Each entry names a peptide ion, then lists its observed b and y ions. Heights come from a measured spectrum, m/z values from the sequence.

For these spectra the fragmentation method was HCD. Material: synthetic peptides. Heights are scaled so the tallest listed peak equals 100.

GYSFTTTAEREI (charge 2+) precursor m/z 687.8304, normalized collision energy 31
920.468(100) y8
819.421(86) y7
718.373(62) y6
1154.569(41) y10
308.124(35) b3
221.092(33) b2
1067.537(31) y9
617.325(30) y5
546.288(19) y4
417.246(14) y3
132.102(4) y1
1114.516(4) b10

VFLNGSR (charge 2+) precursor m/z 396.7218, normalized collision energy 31
546.299(100) y5
433.215(43) y4
693.368(38) y6
247.144(19) b2
319.172(9) y3
175.119(6) y1

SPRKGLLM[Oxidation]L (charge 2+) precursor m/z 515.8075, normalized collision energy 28
450.260(100) b8++
752.478(98) b7
279.137(75) y2
639.394(43) b6
376.742(32) b7++
392.221(18) y3
469.288(15) b4
472.292(12) y8++
341.193(10) b3
132.102(8) y1
526.310(8) b5
690.422(8) y6
423.765(5) y7++
846.523(5) y7
899.513(5) b8

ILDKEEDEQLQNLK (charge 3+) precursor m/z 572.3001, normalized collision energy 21
744.862(100) y12++
801.404(46) y13++
615.382(30) y5
550.759(25) b9++
227.175(23) b2
502.298(22) y4
486.730(11) b8++
743.441(11) y6
374.240(7) y3
607.301(7) b10++
972.452(6) b8
1100.511(6) b9
372.224(5) y6++
147.113(4) y1
308.195(4) y5++
687.349(4) y11++
728.383(4) b6
784.894(4) b13++
843.409(4) b7
422.208(3) b7++
671.330(3) b11++
260.197(2) y2
436.745(2) y7++
872.484(2) y7
342.202(1) b3

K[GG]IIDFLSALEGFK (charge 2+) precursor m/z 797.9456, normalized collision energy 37
1239.662(100) y11
351.203(76) y3
751.398(69) y7
1126.578(68) y10
480.245(56) y4
593.329(54) y5
1011.551(44) y9
864.483(40) y8
664.366(38) y6
356.229(35) b2
469.313(30) b3
147.113(24) y1
294.181(20) y2
1352.746(17) y12
731.409(9) b5
584.340(8) b4
1002.562(8) b8
844.493(5) b6
1115.646(2) b9

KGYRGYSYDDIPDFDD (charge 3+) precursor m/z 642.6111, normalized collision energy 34
603.265(100) b10++
249.072(38) y2
134.045(31) y1
659.807(24) b11++
1205.522(24) b10
608.220(16) y5
545.751(13) b9++
765.847(8) b13++
396.140(5) y3
488.238(5) b8++
725.373(4) b6
1318.606(4) b11
1090.495(3) b9
406.706(2) b7++
505.288(2) b4
812.405(2) b7
975.468(2) b8

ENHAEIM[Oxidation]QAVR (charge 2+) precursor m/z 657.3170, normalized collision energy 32
535.774(100) y9++
933.482(87) y8
862.445(66) y7
381.152(58) b3
733.403(29) y6
620.318(26) y5
175.119(24) y1
452.189(23) b4
581.231(19) b5
473.283(18) y4
592.796(13) y10++
345.224(10) y3
1070.541(10) y9
274.187(8) y2
694.315(7) b6
244.093(3) b2
1040.447(3) b9

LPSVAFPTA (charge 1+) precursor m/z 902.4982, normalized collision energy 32
288.155(100) y3
468.282(81) b5
435.224(56) y4
615.350(49) b6
397.245(29) b4
298.176(27) b3
211.144(22) b2
191.103(9) y2

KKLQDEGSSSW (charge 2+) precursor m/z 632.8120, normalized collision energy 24
205.097(100) y1
530.767(89) b10++
292.129(85) y2
1060.527(59) b10
973.495(40) b9
613.367(29) b5
886.463(24) b8
742.409(21) b6
498.340(19) b4
652.257(18) y6
370.281(16) b3
379.161(15) y3
257.197(13) b2
523.215(13) y5
767.284(11) y7
487.251(9) b9++
799.431(8) b7
895.343(8) y8
1008.427(8) y9
1136.522(6) y10
443.735(3) b8++
466.193(3) y4